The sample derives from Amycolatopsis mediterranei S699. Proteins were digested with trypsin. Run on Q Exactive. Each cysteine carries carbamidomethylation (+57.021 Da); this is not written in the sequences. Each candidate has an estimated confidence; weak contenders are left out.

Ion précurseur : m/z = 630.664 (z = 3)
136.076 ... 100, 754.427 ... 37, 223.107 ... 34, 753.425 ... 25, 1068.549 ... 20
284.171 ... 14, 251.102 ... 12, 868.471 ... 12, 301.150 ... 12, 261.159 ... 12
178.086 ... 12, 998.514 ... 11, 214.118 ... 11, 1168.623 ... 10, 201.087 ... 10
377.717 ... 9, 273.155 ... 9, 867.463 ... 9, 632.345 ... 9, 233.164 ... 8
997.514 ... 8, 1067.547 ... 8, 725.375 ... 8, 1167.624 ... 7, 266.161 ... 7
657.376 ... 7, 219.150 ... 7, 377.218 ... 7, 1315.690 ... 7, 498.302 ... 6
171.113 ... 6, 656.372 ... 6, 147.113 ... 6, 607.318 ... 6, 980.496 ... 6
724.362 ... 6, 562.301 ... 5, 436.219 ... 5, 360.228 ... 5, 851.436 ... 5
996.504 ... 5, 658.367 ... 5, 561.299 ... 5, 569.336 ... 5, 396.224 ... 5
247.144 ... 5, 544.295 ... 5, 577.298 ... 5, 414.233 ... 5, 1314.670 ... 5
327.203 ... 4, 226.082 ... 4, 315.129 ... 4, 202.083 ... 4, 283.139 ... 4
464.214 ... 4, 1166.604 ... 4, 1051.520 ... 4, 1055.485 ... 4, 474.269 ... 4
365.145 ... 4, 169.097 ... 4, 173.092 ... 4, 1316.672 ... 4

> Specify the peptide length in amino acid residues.
18 residues.

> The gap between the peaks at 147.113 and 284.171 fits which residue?
The gap comes to 137.058. The residue that fits is histidine (H), residue mass 137.059.

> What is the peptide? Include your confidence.
1. YSGGVLFVAENPSATLHK (prob. 99%)

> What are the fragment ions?
| m/z | ion |
|---|---|
| 136.076 | imm. Y |
| 223.107 | a2 |
| 753.425 | y7 |
| 284.171 | y2 |
| 251.102 | b2 |
| 301.150 | internal SGGV |
| 261.159 | internal LF |
| 214.118 | internal GGV |
| 201.087 | internal AE |
| 867.463 | y8 |
| 233.164 | internal LF-CO |
| 1067.547 | y10 |
| 266.161 | y2-H2O |
| 219.150 | internal FV-CO |
| 377.218 | y7²⁺ |
| 498.302 | y4 |
| 171.113 | internal VA |
| 656.372 | y6 |
| 147.113 | y1 |
| 607.318 | internal PSATLH |
| 724.362 | b7 |
| 436.219 | a5 |
| 360.228 | internal VLF |
| 996.504 | y9 |
| 569.336 | y5 |
| 247.144 | internal FV |
| 577.298 | b6 |
| 327.203 | internal GGVL |
| 315.129 | internal AEN |
| 202.083 | internal SGG |
| 464.214 | b5 |
| 1166.604 | y11 |
| 365.145 | b4 |
| 173.092 | internal AT |

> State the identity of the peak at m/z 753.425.
The annotation at m/z 753.425 is y7, which stands for the last 7 residues (PSATLHK), charge 1+.

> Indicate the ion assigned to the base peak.
The peak at m/z 136.076 comes from imm. Y, that is, the immonium ion of tyrosine.

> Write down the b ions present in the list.
b2, b4, b5, b6 and b7.